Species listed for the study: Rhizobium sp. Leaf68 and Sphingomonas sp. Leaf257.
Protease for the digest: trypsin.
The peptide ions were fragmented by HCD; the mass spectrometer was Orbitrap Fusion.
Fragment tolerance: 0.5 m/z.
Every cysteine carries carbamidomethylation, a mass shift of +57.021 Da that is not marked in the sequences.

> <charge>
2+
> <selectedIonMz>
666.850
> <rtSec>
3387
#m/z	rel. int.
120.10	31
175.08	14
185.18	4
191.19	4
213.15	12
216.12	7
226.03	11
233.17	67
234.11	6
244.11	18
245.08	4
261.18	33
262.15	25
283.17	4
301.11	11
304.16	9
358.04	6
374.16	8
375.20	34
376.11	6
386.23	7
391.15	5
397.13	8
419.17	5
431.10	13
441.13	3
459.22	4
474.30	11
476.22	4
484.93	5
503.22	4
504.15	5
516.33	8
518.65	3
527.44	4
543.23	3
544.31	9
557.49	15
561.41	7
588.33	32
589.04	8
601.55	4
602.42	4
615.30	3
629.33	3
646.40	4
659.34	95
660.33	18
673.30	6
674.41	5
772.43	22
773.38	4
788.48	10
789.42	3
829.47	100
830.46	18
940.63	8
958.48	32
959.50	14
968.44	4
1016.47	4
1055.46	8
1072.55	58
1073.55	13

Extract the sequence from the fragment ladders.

Taking the precursor at m/z 666.850 with its charge of 2+, we get a neutral mass of 1331.685 Da.

y-ion series, C-terminus onward, starting at 19.018 (water plus a proton):
y1 175.08: +156.06 = R
y2 304.16: +129.08 = E
y4 474.30: +170.14 = a gap that fits A + V, or G + L/I (order open)
y5 588.33: +114.03 = N
y6 659.34: +71.01 = A
y7 772.43: +113.09 = L/I
y8 829.47: +57.04 = G
y9 958.48: +129.01 = E
y10 1072.55: +114.07 = N
From the last y ion up to MH+: 260.14 = a gap that fits E + M, or F + L/I, or L/I + M(+15.99), or P + Y (order open)

From a start of one proton (1.007), the b ions read from the N-terminal end:
b2 261.18: +260.17 = a gap that fits E + M, or F + L/I, or L/I + M(+15.99), or P + Y (order open)
b4 504.15: +242.97 = a gap that fits D + K/Q, or E + N, or G + W, or R + S (order open)
b5 561.41: +57.26 = G

So far the sequence reads [260.17]NEGLAN[170.14]ER, with masses in place of the unread parts. I and L are not distinguished.

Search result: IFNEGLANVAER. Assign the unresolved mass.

- IF: calculated 260.152, observed 260.17
- VA: calculated 170.106, observed 170.14
The whole peptide comes to 1331.683 Da, against 1331.685 measured.

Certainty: 99%
Ions assigned: imm. F 120.10; y1 175.08; a2 233.17; b2-NH3 244.11; b2 261.18; y2 304.16; y3 or b3 375.20; y4 474.30; a4 476.22; b4 504.15; b5-H2O 543.23; b5-NH3 544.31; b5 561.41; y5 588.33; a6 646.40; y6 659.34; y6 isotope 660.33; y7 772.43; y7 isotope 773.38; y8 829.47; y8 isotope 830.46; y9 958.48; y9 isotope 959.50; y10-NH3 1055.46; y10 1072.55; y10 isotope 1073.55